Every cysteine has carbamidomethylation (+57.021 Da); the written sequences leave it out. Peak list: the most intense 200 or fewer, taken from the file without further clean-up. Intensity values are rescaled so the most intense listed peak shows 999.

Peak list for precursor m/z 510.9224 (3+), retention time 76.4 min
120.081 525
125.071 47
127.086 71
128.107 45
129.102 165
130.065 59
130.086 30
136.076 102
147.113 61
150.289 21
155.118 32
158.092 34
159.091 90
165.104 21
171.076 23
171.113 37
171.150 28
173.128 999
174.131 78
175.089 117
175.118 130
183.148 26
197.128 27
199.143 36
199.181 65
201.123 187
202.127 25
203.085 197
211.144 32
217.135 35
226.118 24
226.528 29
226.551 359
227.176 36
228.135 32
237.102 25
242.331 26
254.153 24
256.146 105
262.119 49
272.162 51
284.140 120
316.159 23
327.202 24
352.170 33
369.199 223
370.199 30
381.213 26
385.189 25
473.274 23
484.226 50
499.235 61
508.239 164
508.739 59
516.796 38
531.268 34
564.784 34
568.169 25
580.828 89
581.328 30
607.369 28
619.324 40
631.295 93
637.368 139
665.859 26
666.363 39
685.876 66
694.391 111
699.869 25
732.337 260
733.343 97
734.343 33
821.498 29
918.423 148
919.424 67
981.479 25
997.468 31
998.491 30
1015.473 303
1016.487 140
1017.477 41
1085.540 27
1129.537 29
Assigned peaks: 120.08: Imm-F, 158.09: y1-NH3, 159.09: Imm-W, 171.11: VA internal, 173.13: a2, 174.13: a2 isotope, 175.09: AM-CO internal, 175.12: y1, 183.15: LP-CO internal, 201.12: b2, 202.13: b2 isotope, 203.09: AM internal, 211.14: LP internal, 254.15: b3-H2O, 256.15: PW-CO internal, 272.16: b3, 284.14: PW internal, 352.17: y3-NH3, 369.20: y3, 370.20: y3 isotope, 385.19: b4-H2O, 484.23: y4, 499.24: y8-H2O 2+, 508.24: y8 2+, 508.74: y8 2+ isotope, 564.78: y9 2+, 631.30: y5, 732.34: y6, 733.34: y6 isotope, 734.34: y6 2nd isotope, 918.42: y7, 919.42: y7 isotope, 997.47: y8-H2O, 1015.47: y8
Ranked matches: {"TVAMLPWTFDGHR": "99%"}
PTMs: none; Elemental formula: C70H103N19O18S; Monoisotopic mass: 1529.7449 Da; Error: +0.3 ppm; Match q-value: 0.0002; Protein's organism: Fervidobacterium pennivorans; Residues the ladder does not order: T1-V2, G11-H12

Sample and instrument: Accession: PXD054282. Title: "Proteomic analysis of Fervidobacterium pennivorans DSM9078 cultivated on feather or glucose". The specimen is from Fervidobacterium pennivorans DSM 9078. Experimental condition: strain: DSM 9078; genome: CP003260. The protease here was trypsin. For these measurements the instrument was Orbitrap Exploris 480.